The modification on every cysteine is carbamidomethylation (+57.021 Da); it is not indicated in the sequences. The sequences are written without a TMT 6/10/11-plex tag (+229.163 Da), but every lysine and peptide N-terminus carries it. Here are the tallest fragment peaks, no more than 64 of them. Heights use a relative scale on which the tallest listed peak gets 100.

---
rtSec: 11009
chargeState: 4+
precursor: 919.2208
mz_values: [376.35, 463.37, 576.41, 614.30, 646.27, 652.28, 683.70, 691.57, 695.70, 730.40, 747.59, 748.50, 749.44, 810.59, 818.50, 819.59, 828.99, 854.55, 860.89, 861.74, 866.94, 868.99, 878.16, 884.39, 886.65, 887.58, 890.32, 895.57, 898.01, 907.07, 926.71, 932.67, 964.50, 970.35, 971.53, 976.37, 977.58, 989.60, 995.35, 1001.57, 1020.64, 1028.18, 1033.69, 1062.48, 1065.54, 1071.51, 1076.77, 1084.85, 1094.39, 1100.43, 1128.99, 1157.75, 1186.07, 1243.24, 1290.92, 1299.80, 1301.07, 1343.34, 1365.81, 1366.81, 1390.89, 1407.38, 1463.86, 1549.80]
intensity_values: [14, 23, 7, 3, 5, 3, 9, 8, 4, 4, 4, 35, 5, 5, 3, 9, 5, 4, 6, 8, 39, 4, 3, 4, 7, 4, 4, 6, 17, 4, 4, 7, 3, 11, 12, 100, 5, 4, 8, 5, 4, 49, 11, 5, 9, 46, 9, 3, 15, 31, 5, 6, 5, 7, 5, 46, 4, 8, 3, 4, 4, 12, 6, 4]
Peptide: AMEQINSCTALQHLDLSDNNISQIGDLSK, probability 0.99
PTMs: only the fixed ones
Chemical formula: C148[13C]8H259N41[15N]2O54S2
Calculated monoisotopic mass: 3672.8493 Da
Explained intensity: 49%
Protein: Centrosomal protein of 97 kDa (CEP97, Q8IW35)
Measured neutral mass: 3672.854 Da
Order not fixed by the main ion series: A1-D15, D18-N19
Peak assignments:
y1	376.35
y2	463.37
y3	576.41
y4	691.57
y5-H2O	730.40
y5	748.50
y5 isotope	749.44
y13++	810.59
y14++	866.94
b15++	971.53
y7	989.60
b16++	1028.18
b17++	1071.51
y8	1076.77
b19++	1186.07
b20++	1243.24
b21++	1299.80
b22++	1343.34
b23++	1407.38
b24++	1463.86
b26++	1549.80

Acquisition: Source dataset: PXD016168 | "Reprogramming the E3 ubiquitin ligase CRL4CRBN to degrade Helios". Sample from Homo sapiens. The sample: run type: fraction series; strain: Jurkat; material: cells; health: T-cell acute lymphoblastic leukemia cell line; time: 4 hours; tmt channels: vehicle (DMSO) x3, ALV1 1 µM, ALV2 1 µM; fraction: 12. Cleaved with trypsin. Instrument = Orbitrap Fusion Lumos; fragmentation = CID. Low-resolution MS/MS; allow 0.5 m/z on fragment masses.